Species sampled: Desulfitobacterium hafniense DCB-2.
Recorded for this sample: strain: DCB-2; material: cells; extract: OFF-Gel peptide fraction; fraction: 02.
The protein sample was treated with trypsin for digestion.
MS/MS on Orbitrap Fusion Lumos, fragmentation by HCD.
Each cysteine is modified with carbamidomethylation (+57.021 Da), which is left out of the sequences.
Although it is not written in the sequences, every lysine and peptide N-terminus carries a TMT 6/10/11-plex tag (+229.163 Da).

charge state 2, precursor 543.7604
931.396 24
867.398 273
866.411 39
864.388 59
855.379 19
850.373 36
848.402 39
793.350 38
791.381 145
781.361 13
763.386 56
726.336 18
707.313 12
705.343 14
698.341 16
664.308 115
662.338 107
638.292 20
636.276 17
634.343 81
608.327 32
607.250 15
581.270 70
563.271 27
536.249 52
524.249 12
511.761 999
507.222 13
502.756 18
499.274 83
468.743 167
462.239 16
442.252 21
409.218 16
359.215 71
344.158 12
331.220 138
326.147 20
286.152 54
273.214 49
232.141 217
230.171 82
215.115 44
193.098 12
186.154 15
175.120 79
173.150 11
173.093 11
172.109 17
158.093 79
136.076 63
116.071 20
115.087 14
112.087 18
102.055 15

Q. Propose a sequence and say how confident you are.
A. Q[+0.9840]M[+15.9949]GYEGR [secure]

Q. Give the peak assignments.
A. 511.761 = prec-CH4SO++, 232.141 = y2+, 791.381 = b5-CH4SO+, 331.220 = a1+, 664.308 = y6-CH4SO+, 662.338 = b4-CH4SO+, 499.274 = b3-CH4SO+, 230.171 = whole tag, 175.120 = y1+, 158.093 = y1-NH3+, 359.215 = b1+, 581.270 = y5+, 136.076 = imm Y, 215.115 = y2-NH3+, 848.402 = b6-CH4SO+, 563.271 = b3+, 442.252 = b2-CH4SO+, 855.379 = b5+, 112.087 = imm R-NH3, 726.336 = b4+, 698.341 = a4+, 102.055 = imm E, 507.222 = y4-NH3+, 344.158 = y3-NH3+, 524.249 = y4+